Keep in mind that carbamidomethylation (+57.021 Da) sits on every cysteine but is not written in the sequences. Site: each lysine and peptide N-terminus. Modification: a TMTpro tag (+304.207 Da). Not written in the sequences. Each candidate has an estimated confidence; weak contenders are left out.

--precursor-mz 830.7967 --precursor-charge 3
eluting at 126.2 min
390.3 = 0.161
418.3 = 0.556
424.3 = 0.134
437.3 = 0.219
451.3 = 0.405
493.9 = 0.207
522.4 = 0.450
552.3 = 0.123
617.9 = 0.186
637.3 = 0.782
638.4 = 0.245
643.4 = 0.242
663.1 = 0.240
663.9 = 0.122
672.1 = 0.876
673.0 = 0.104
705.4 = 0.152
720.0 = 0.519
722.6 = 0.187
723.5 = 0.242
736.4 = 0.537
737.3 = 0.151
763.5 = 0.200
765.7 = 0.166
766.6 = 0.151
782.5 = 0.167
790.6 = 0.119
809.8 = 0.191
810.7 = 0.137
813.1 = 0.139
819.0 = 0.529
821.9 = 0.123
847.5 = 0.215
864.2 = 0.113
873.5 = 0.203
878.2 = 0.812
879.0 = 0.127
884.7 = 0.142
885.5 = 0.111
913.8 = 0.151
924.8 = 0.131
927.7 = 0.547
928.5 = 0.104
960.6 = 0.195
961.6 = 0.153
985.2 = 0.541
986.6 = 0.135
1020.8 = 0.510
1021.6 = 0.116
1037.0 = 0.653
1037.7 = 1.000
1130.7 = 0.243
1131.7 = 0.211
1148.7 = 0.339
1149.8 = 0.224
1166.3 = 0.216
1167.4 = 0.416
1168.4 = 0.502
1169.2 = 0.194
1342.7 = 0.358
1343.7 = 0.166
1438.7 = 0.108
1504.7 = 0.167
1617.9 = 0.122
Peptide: LPQFGISTPGSDLHVN(deam)AK [99%]
Modified residues: deamidation on N16
Precursor mass error: -3.7 ppm
Share of listed intensity explained: 61%
Protein match: Neuroblast differentiation-associated protein AHNAK (AHNAK, Q09666)
Residues: 5408-5425
Taxon: Homo sapiens
Order not shown by the fragments: P2-Q3, P9-D12
Marked peaks:
* 390.3 = a(1)
* 418.3 = b(1)
* 437.3 = y(5)++
* 451.3 = y(1)
* 493.9 = y(6)++
* 522.4 = y(2)
* 637.3 = y(3)
* 638.4 = y(3) isotope
* 643.4 = b(3)
* 672.1 = y(10)++
* 722.6 = y(11)++
* 736.4 = y(4)
* 737.3 = y(4) isotope
* 790.6 = b(4)
* 847.5 = b(5)
* 873.5 = y(5)
* 878.2 = b(14)++
* 924.8 = y(15)++
* 927.7 = b(15)++
* 960.6 = b(6)
* 961.6 = b(6) isotope
* 985.2 = b(16)++
* 986.6 = y(6)
* 1020.8 = b(17)++
* 1037.0 = y(17)++
* 1130.7 = b(8)-H2O
* 1131.7 = b(8)-H2O isotope
* 1148.7 = b(8)
* 1149.8 = b(8) isotope
* 1342.7 = y(10)
* 1343.7 = y(10) isotope
* 1504.7 = b(12)
* 1617.9 = b(13)

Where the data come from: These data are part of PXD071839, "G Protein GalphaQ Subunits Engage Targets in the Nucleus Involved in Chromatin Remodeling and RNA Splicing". Sample source (organism): Homo sapiens. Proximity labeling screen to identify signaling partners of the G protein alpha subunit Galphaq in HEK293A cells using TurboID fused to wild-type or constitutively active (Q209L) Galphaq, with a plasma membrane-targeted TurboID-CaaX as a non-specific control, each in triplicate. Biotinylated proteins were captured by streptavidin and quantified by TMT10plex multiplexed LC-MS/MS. Experimental condition: strain: HEK293A; material: cells; extract: streptavidin pulldown of biotinylated proteins; multiplexed conditions: Galphaq(Q209L)-TurboID, Galphaq(wild type)-TurboID, TurboID-CaaX control. For digestion, trypsin was used. The spectra come from Orbitrap Fusion, and fragmentation was by CID. Fragment m/z values are accurate only to about 0.5.